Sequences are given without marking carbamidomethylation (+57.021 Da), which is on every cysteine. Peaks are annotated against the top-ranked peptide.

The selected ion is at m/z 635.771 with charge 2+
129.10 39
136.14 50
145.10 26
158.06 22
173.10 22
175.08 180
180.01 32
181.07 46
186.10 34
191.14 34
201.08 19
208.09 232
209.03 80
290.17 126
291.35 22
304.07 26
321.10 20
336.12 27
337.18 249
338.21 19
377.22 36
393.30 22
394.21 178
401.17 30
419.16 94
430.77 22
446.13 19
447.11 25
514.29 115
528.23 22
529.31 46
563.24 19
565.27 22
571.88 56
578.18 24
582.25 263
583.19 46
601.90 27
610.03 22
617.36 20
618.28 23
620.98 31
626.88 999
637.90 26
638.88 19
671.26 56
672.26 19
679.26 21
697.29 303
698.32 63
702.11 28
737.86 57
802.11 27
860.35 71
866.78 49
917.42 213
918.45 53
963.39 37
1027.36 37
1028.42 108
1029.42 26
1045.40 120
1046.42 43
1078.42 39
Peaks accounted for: 175.08 is y1 +R; 290.17 is y2 +D; 419.16 is y3 +E; 582.25 is y4 +Y; 697.29 is y5 +D; 860.35 is y6 +Y; 430.77 is y6++; 917.42 is y7 +G; 1045.40 is y8 +Q; 571.88 is y9++ +P; 158.06 is y1-NH3; 401.17 is y3-H2O; 565.27 is y4-NH3; 679.26 is y5-H2O; 1027.36 is y8-H2O; 1028.42 is y8-NH3; 514.29 is y8-H2O++; 208.09 is b2-H2O; 336.12 is b3-H2O; 337.18 is b3-NH3; 393.30 is b4-H2O; 394.21 is b4-NH3; 671.26 is b6-H2O; 963.39 is b8-H2O; 1078.42 is b9-H2O; 626.88 is p-H2O++; 136.14 is imm(Y); 583.19 is y4 M+1; 698.32 is y5 M+1; 918.45 is y7 M+1; 1029.42 is y8-NH3 M+1; 1046.42 is y8 M+1
First choice: QPQGYDYEDR
Estimated confidence: confident
Molecular formula: C54H75N15O21
Calculated mass: 1269.5262 Da
Intensity explained: 80%
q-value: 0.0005
Measured neutral mass: 1269.527 Da

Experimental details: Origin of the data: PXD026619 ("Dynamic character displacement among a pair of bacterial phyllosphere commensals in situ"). The study covers Rhizobium sp. Leaf68 and Sphingomonas sp. Leaf257. Digestion: trypsin. Instrument = Orbitrap Fusion; fragmentation = HCD. Fragment tolerance: 0.5 m/z.